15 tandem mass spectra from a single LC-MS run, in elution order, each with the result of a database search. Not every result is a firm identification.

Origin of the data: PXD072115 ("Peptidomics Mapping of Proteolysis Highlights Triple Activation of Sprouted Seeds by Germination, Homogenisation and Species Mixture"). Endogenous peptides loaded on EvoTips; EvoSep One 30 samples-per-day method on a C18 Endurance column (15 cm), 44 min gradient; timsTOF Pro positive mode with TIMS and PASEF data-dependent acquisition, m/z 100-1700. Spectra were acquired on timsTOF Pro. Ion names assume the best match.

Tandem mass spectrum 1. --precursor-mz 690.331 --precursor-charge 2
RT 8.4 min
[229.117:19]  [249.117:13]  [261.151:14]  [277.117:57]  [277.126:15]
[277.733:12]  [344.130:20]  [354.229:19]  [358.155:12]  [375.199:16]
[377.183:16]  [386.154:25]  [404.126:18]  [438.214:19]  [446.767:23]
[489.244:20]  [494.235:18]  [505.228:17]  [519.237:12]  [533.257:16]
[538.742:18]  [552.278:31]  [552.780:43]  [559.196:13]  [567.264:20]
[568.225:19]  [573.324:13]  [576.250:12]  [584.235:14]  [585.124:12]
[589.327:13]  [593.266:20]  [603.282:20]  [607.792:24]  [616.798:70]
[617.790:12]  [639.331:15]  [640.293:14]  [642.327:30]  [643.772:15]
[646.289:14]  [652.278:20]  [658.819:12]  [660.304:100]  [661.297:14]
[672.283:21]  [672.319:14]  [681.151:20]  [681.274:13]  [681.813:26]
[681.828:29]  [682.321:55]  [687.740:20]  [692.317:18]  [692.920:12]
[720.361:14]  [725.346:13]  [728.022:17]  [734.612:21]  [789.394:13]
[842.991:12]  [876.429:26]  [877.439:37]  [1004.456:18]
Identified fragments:
y2 +NK 261.151
y3 +N 375.199
y4 +N 489.244
y5 +N 603.282
y6 +G 660.304
y8^2+ +SK 438.214
y9 +E 1004.456
y10^2+ +V 552.278
y11^2+ +E 616.798
b2 +FE 277.117
b4 +VE 505.228
b6 +SK 720.361
y11-H2O^2+ 607.792
b9-H2O^2+ 494.235
precursor-NH3^2+ 681.813
Peptide: FEVESKGNNNNK
ID confidence: secure, 99%
Calculated monoisotopic mass: 1378.6477 Da
Explained intensity: 34%
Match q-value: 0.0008
Cleavage: one end was not made by the enzyme
Order taken from the database: S5-K6, N11-K12

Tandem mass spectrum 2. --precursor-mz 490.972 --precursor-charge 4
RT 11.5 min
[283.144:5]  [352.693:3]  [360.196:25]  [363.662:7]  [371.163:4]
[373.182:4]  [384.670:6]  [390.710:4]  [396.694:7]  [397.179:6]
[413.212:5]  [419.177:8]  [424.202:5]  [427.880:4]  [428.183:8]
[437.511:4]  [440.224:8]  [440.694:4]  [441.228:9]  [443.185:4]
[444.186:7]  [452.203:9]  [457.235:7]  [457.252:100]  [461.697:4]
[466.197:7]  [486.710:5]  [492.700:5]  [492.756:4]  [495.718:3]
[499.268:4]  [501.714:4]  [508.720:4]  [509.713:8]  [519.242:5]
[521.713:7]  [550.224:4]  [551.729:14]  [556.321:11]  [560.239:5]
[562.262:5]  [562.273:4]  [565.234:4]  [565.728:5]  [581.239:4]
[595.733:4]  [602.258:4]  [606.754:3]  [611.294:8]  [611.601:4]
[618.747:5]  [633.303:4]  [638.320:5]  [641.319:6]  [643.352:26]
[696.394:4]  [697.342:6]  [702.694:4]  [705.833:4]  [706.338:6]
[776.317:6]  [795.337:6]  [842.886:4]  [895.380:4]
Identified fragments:
y3 +GQR 360.196
y4 +P 457.252
y5 +V 556.321
y6 +S 643.352
y7^2+ +H 390.710
y11^2+ 641.319
y11^3+ 427.880
y12^2+ +E 705.833
y4-NH3 440.224
y14-H2O^2+ 842.886
precursor-NH3^4+ 486.710
internal-ERS 373.182
y12^2+ isotope 706.338
Peptide: EEEYEERSEHSVPGQR
ID confidence: probable, 90%
Calculated monoisotopic mass: 1959.8559 Da
Explained intensity: 43%
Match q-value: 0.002
Cleavage: one end was not made by the enzyme
Order taken from the database: E1-Y4, E6-E9, G14-R16

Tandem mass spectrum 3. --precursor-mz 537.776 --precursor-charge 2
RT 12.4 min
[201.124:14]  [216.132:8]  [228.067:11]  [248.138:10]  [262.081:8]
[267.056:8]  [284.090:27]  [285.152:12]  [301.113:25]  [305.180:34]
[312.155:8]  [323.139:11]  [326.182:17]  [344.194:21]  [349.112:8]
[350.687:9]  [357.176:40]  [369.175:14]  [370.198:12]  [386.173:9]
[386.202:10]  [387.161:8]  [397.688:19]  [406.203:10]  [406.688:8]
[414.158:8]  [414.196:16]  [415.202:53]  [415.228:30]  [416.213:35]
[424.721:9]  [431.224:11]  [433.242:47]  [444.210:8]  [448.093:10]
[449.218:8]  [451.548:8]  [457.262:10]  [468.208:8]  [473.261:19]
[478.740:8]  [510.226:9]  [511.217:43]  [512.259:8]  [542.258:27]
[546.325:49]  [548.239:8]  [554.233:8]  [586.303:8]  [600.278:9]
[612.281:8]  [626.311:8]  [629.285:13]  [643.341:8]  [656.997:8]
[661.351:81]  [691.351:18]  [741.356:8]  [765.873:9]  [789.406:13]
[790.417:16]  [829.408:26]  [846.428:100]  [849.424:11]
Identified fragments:
y3 +SKA 305.180
y4 +Q 433.242
y5 +I 546.325
y6 +D 661.351
y7 +Q 789.406
y8 +G 846.428
y9^2+ +V 473.261
b4 414.196
y4-H2O 415.228
y4-NH3 416.213
y6-H2O 643.341
y7-H2O^2+ 386.202
y8-NH3 829.408
y8-NH3^2+ 415.202
b5-H2O 511.217
a2 201.124
internal-SK 216.132
internal-VGQ 285.152
internal-GQD 301.113
internal-QSK-H2O 326.182
internal-QSK 344.194
internal-QDI 357.176
internal-DIQS 444.210
Peptide: EVGQDIQSKA
ID confidence: secure, 99%
Calculated monoisotopic mass: 1073.5353 Da
Explained intensity: 62%
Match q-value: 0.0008
Cleavage: one end was not made by the enzyme
Order taken from the database: S8-A10

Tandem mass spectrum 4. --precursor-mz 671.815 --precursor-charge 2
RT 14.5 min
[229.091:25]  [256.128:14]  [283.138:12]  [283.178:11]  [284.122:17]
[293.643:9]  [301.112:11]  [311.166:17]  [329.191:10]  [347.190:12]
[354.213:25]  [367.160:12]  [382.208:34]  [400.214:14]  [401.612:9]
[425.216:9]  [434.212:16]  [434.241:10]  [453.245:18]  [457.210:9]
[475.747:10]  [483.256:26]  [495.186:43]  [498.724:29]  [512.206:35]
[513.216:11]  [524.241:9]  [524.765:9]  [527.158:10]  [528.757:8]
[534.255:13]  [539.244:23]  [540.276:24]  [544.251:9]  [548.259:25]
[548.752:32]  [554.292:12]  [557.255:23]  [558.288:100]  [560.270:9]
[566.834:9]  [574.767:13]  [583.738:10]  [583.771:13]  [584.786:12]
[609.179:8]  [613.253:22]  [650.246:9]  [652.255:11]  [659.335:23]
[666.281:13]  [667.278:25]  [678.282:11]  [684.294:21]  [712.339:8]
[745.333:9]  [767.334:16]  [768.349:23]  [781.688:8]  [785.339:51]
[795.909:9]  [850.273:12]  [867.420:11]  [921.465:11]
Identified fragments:
y4 347.190
y7 +PGG 558.288
y8 +T 659.335
b2 +NN 229.091
b5 +PDA 512.206
b6 +T 613.253
b7 +A 684.294
b8 +T 785.339
y7-H2O 540.276
b5-NH3 495.186
b7-H2O 666.281
b8-H2O 767.334
internal-TPG 256.128
internal-PDA 284.122
internal-PGGVA 382.208
internal-PGGVAA 453.245
internal-PDATAT 557.255
Peptide: NNPDATATPGGVAAS
ID confidence: probable, 90%
Calculated monoisotopic mass: 1341.6161 Da
Explained intensity: 44%
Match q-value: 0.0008
Cleavage: one end was not made by the enzyme
Order taken from the database: P3-A5, P9-G11, V12-S15

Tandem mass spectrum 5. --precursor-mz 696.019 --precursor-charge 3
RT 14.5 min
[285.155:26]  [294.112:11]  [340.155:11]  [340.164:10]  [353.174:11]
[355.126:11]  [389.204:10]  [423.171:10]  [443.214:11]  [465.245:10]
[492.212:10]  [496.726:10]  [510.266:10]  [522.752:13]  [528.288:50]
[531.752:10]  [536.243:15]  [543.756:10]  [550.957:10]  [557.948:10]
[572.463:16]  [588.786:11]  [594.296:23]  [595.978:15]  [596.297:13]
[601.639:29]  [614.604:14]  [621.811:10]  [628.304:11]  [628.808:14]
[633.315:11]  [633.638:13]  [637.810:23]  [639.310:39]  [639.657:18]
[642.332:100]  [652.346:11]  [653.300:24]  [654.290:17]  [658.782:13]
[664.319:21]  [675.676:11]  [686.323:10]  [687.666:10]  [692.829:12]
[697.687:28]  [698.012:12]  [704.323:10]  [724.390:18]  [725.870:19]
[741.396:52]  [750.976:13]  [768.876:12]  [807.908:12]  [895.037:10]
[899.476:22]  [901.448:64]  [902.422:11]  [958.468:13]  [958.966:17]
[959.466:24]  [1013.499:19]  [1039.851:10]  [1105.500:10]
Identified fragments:
y4 528.288
y5 +N 642.332
y6 +V 741.396
y8 +SA 899.476
y15^2+ 901.448
y16^2+ +N 958.468
b3 +AVN 285.155
b5 +PQ 510.266
b10^2+ 594.296
b11^2+ +S 637.810
b7-NH3^2+ 389.204
b11-H2O^2+ 628.808
b12-H2O^2+ 664.319
internal-NPQ 340.164
y16^2+ isotope 958.966
y16^2+ 2nd isotope 959.466
Peptide: AVNPQQRYETSAVNPQQR
ID confidence: probable, 90%
Calculated monoisotopic mass: 2085.0352 Da
Explained intensity: 42%
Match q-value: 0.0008
Cleavage: one end was not made by the enzyme
Order taken from the database: A1-V2, P4-Q5, Q6-T10, P15-R18

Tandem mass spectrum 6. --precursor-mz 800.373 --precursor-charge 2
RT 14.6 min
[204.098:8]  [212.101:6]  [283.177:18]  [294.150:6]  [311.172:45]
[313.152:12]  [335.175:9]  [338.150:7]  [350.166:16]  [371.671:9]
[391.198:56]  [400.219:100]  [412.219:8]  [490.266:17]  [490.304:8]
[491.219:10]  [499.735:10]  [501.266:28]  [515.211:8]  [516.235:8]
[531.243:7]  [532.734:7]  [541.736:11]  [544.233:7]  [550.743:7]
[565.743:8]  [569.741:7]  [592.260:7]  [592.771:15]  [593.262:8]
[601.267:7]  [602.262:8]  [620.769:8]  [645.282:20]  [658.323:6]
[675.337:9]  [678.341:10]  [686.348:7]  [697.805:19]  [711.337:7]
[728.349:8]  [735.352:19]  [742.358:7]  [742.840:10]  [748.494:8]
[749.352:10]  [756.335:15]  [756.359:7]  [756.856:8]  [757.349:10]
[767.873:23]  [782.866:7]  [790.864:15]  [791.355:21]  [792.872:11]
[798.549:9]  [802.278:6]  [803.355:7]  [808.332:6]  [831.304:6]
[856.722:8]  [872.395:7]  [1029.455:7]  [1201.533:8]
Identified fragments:
y2 +M(+15.99)K 294.150
y3 +P 391.198
y4 +V 490.266
y7 +GSD 749.352
y13^2+ 735.352
precursor-CH4SO^2+ 767.873
precursor-H2O^2+ 790.864
precursor-NH3^2+ 791.355
Peptide: EDKTTQFGSDVPM(+15.99)K picked at isotope +1
ID confidence: uncertain, 55%

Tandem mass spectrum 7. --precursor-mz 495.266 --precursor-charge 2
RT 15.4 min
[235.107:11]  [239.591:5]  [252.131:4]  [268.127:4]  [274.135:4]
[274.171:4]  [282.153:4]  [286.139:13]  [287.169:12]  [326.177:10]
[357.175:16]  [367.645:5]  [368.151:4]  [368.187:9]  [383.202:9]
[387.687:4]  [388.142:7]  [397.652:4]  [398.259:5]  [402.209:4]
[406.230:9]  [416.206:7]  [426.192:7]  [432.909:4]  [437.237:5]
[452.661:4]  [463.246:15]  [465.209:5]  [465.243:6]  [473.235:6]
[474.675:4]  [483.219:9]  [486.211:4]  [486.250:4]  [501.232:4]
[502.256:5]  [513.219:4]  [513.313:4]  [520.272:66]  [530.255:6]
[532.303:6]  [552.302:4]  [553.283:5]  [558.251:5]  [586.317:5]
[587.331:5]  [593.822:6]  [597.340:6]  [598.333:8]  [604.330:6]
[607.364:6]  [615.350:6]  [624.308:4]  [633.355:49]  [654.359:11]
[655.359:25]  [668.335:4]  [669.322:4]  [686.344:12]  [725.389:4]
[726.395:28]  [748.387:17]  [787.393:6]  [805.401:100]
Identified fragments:
y4 406.230
y5 +G 463.246
y6 +G 520.272
y7 +I 633.355
y8 +D 748.387
y9 +G 805.401
b4 357.175
y3-H2O 287.169
y6-H2O 502.256
y6-NH3^2+ 252.131
y7-H2O 615.350
y9-H2O 787.393
internal-IGD 286.139
Peptide: AIGDIGGTGKT
ID confidence: secure, 99%
Calculated monoisotopic mass: 988.5189 Da
Explained intensity: 49%
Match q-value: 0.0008
Cleavage: one end was not made by the enzyme
Order taken from the database: A1-I2, T8-T11

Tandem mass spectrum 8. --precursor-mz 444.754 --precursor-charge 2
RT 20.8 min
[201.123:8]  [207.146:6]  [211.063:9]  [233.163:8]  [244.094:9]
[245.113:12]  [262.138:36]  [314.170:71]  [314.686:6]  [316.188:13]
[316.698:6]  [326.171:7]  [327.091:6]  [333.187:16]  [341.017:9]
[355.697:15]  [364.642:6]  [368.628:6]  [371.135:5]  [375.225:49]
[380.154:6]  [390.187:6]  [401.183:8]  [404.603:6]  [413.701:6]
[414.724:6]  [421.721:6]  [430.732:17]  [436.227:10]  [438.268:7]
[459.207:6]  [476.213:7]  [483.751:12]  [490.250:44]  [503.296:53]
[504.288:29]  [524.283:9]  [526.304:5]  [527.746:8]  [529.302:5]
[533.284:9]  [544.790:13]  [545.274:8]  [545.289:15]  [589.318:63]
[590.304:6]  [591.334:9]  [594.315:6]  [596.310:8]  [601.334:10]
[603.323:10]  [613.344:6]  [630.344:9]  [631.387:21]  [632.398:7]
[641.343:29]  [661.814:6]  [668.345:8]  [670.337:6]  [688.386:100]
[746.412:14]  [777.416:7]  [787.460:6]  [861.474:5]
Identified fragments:
y2 +KD 262.138
y3 +L 375.225
y4 +D 490.250
y5 +V 589.318
y6 +V 688.386
y7 +V 787.460
b2 +TV 201.123
y2-NH3 245.113
internal-VVD 314.170
Peptide: TVVVDLKD
ID confidence: secure, 99%
Calculated monoisotopic mass: 887.4964 Da
Explained intensity: 41%
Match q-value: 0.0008
Cleavage: one end was not made by the enzyme
Order taken from the database: K7-D8

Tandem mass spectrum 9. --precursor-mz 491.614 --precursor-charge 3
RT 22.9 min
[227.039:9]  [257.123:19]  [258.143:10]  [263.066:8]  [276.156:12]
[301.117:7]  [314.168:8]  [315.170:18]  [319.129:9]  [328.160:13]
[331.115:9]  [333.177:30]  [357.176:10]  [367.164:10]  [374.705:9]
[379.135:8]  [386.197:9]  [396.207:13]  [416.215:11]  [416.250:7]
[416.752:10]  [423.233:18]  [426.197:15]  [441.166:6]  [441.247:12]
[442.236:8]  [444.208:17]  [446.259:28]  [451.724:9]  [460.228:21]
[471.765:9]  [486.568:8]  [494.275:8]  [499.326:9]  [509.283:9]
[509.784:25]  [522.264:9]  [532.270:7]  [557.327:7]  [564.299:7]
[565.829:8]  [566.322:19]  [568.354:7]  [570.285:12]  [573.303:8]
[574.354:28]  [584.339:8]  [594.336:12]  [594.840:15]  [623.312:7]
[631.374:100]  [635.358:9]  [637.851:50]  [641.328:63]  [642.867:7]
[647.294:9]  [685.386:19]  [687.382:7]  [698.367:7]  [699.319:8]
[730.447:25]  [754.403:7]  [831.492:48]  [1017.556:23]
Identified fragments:
y2 +EK 276.156
y3 +G 333.177
y4 +L 446.259
y5 +K 574.354
y6 +G 631.374
y7 +V 730.447
y8 +T 831.492
y8^2+ 416.250
y10 +GE 1017.556
y10^2+ 509.283
y11^2+ +I 565.829
y12^2+ +G 594.336
y13^2+ +S 637.851
y14^2+ +V 687.382
y2-H2O 258.143
y3-H2O 315.170
y5-NH3 557.327
y9-H2O^2+ 471.765
internal-GIGE 357.176
y12^2+ isotope 594.840
Peptide: VVSGIGETVGKLGEK
ID confidence: secure, 99%
Calculated monoisotopic mass: 1471.8246 Da
Explained intensity: 46%
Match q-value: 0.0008
Cleavage: one end was not made by the enzyme
Order taken from the database: G6-E7, E14-K15

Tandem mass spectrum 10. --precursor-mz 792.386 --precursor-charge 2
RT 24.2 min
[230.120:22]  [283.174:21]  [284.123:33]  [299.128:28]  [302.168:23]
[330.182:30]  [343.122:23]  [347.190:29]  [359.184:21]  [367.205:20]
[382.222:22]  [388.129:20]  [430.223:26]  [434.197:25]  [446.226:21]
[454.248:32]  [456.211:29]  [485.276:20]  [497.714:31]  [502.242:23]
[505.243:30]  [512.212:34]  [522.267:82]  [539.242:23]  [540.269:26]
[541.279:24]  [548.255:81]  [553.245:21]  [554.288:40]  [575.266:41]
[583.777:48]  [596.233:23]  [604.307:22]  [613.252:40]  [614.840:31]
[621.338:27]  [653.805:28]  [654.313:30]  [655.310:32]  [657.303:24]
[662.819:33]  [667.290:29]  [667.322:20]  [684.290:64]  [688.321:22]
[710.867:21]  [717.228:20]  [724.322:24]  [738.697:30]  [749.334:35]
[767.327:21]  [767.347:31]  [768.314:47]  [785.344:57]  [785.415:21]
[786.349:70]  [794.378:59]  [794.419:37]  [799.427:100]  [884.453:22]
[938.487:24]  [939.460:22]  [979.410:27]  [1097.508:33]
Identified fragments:
y4 347.190
y10 799.427
b5 512.212
b6 +T 613.252
b7 +A 684.290
b8 +T 785.344
b6-NH3 596.233
b8-H2O 767.327
b8-NH3 768.314
b11-NH3 979.410
internal-PDA 284.123
Peptide: NNPDATATPGGVAASVAA
ID confidence: probable, 90%
Calculated monoisotopic mass: 1582.7587 Da
Explained intensity: 23%
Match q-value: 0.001
Cleavage: one end was not made by the enzyme
Order taken from the database: N1-A5, P9-A14, S15-A18

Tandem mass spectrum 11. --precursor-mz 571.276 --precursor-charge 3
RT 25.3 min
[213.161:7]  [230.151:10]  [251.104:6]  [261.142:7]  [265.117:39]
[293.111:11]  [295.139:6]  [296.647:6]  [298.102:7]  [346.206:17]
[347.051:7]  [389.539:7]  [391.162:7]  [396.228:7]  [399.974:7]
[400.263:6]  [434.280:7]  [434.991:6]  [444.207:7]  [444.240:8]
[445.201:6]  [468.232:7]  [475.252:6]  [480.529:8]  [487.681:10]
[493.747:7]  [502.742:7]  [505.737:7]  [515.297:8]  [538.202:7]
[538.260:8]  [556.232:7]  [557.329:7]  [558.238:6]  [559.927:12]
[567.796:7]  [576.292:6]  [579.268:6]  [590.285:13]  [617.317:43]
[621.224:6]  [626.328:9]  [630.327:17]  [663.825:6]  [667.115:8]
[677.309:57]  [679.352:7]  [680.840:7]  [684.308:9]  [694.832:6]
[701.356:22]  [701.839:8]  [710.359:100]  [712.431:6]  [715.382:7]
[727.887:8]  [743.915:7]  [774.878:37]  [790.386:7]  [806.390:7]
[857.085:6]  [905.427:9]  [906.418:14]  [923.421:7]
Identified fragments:
y3 +AQK 346.206
y4 +E 475.252
y5 +D 590.285
y6 +S 677.309
y7 +I 790.386
y8 +D 905.427
y9^2+ +V 502.742
y11^2+ +TK 617.317
y12^2+ +W 710.359
y13^2+ +E 774.878
b2 +YE 293.111
y8-H2O^2+ 444.207
y9-H2O^2+ 493.747
y12-H2O^2+ 701.356
y12-NH3^2+ 701.839
a2 265.117
internal-TK 230.151
internal-WTKV 515.297
Peptide: YEWTKVDISDEAQK
ID confidence: secure, 99%
Calculated monoisotopic mass: 1710.8101 Da
Explained intensity: 54%
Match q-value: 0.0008
Cleavage: one end was not made by the enzyme
Order taken from the database: T4-K5, A12-K14

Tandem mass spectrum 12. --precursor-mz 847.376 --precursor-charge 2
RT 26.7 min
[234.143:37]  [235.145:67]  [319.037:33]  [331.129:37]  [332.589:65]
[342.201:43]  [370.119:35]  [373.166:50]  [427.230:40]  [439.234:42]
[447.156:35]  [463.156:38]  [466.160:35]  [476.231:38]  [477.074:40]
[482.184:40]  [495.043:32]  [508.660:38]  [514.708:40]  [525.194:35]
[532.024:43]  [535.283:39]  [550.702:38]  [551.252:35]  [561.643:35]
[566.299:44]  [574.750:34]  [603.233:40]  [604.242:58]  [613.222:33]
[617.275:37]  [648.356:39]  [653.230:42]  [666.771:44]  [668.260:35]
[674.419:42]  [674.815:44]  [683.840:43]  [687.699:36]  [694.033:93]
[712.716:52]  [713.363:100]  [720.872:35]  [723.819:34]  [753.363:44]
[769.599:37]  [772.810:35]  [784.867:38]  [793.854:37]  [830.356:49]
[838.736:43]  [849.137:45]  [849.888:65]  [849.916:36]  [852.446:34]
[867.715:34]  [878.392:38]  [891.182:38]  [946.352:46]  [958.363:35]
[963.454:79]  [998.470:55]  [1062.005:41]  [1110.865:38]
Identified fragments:
y2 +SK 234.143
y5 +QGF 566.299
y6 +F 713.363
y8 +SY 963.454
b6 603.233
Peptide: SGSENQQSYFQGFSK
ID confidence: favoured, 65%

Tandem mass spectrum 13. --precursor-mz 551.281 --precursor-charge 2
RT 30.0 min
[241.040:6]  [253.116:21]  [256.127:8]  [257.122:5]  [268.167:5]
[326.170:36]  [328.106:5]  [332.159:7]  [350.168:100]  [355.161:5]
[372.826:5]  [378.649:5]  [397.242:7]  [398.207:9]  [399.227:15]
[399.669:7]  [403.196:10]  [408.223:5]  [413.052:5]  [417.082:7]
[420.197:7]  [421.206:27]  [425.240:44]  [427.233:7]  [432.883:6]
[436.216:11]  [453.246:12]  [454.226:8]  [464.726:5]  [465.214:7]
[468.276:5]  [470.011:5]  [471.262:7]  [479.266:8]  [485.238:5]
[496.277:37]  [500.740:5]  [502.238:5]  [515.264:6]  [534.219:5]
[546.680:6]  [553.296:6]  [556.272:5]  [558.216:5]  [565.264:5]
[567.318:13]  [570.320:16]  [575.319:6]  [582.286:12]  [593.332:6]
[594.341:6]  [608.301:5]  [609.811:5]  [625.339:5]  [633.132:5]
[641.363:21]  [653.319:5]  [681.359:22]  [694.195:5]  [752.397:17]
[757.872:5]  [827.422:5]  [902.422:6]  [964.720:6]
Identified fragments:
y2 +SF 253.116
y3 +P 350.168
y4 +A 421.206
b3 +AGQ 257.122
b5 +PV 453.246
b6 +E 582.286
b7 +V 681.359
b8 +A 752.397
y3-H2O 332.159
y4-H2O 403.196
y8-H2O 827.422
b5-NH3 436.216
b6-NH3 565.264
internal-APS 256.127
internal-VAP 268.167
internal-PVE 326.170
internal-PVEV 425.240
internal-QPVE 454.226
internal-PVEVA 496.277
Peptide: AGQPVEVAPSF
ID confidence: secure, 99%
Calculated monoisotopic mass: 1100.5502 Da
Explained intensity: 57%
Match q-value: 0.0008
Cleavage: one end was not made by the enzyme
Order taken from the database: A1-Q3, P4-V5, S10-F11

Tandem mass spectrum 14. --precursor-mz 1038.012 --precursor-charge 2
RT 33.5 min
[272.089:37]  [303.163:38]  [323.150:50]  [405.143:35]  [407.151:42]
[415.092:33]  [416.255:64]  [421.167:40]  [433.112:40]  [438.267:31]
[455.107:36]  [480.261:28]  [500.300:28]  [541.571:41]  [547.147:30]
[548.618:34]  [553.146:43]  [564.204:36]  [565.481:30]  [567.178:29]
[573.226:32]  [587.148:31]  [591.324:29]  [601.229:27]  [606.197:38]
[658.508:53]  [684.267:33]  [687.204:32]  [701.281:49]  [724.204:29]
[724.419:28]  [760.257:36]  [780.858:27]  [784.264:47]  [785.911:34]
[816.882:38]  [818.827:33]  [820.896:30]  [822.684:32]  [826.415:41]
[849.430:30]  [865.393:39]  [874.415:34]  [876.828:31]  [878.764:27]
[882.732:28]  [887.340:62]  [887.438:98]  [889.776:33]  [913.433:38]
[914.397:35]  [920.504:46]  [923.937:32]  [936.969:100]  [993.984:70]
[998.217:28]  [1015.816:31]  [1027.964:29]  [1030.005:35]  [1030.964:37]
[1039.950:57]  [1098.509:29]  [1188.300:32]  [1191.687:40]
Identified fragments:
y3 +VNA 303.163
y4 +I 416.255
y18^2+ 936.969
b6 701.281
b10 1098.509
b15^2+ 780.858
b3-H2O 272.089
Peptide: DSSYFTGQVLHPNGGVIVNA
ID confidence: uncertain, 50%

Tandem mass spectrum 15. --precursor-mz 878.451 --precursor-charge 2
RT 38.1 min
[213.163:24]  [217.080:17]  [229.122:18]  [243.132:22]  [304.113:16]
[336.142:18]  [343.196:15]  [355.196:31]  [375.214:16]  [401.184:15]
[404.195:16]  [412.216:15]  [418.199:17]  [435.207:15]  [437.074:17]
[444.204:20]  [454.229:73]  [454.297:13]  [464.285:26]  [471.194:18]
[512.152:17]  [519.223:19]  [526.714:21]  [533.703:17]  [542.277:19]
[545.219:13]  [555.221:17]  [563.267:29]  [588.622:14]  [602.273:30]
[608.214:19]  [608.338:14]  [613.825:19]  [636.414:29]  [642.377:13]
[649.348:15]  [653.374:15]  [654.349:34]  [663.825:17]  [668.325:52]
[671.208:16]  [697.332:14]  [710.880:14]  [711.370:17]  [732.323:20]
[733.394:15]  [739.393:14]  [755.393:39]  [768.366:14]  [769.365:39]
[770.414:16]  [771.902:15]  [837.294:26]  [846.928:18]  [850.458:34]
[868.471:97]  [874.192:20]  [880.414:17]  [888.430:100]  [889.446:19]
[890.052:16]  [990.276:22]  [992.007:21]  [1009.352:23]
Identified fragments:
y3 +DTT 336.142
y4 +V 435.207
y5 +Q 563.267
y8 +PDL 888.430
b7 654.349
b8 +T 755.393
b9 +I 868.471
b5-H2O 464.285
b9-H2O 850.458
internal-PDLQ 454.229
internal-PDLQVD 668.325
Peptide: PGLTIGDTIPDLQVDTT
ID confidence: probable, 90%
Calculated monoisotopic mass: 1754.8938 Da
Explained intensity: 35%
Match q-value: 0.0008
Cleavage: one end was not made by the enzyme
Order taken from the database: P1-D7, P10-L12, D15-T17